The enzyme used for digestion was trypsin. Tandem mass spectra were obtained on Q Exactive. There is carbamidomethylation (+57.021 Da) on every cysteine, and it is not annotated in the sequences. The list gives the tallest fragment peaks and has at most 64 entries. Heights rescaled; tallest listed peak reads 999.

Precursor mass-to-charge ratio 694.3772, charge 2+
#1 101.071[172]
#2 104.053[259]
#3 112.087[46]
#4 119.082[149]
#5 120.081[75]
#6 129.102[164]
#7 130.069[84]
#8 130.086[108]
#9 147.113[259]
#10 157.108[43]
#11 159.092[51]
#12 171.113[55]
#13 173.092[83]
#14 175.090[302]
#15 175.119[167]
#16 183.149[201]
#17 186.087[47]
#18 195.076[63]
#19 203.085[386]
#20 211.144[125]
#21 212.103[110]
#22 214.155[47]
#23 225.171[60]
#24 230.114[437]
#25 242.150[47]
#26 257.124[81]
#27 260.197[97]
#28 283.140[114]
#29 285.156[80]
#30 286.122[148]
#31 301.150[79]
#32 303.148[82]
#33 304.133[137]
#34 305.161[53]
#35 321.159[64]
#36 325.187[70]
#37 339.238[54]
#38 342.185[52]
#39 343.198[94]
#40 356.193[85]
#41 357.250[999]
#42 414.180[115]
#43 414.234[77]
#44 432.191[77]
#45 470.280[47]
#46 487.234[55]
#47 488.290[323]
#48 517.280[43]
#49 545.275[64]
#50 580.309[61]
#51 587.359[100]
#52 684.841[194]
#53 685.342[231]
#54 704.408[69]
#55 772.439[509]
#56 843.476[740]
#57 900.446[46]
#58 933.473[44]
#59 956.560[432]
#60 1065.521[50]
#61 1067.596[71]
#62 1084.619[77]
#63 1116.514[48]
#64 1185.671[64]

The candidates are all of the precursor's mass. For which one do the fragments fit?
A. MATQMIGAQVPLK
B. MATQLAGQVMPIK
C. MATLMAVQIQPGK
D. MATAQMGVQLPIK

B.

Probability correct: 99%
Matched peaks: 101.071 = imm Q, 104.053 = imm M, 129.102 = y1-H2O, 130.086 = y1-NH3, 147.113 = y1, 173.092 = int AT, 175.090 = a2, 183.149 = int PI-CO, 186.087 = int GQ, 203.085 = b2, 211.144 = int PI, 212.103 = int TQ-H2O, 214.155 = int QL-CO, 230.114 = int TQ, 242.150 = int QL, 257.124 = int AGQ, 260.197 = y2, 283.140 = int ATQ-H2O, 285.156 = int GQV, 286.122 = b3-H2O, 301.150 = int ATQ, 304.133 = b3, 325.187 = int TQL-H2O, 339.238 = y3-H2O, 342.185 = int MPI, 343.198 = int TQL, 356.193 = int AGQV, 357.250 = y3, 414.180 = b4-H2O, 414.234 = int ATQL, 432.191 = b4, 470.280 = y4-H2O, 488.290 = y4, 517.280 = a5, 545.275 = b5, 587.359 = y5, 772.439 = y7, 843.476 = y8, 956.560 = y9, 1067.596 = y10-NH3, 1084.619 = y10, 1185.671 = y11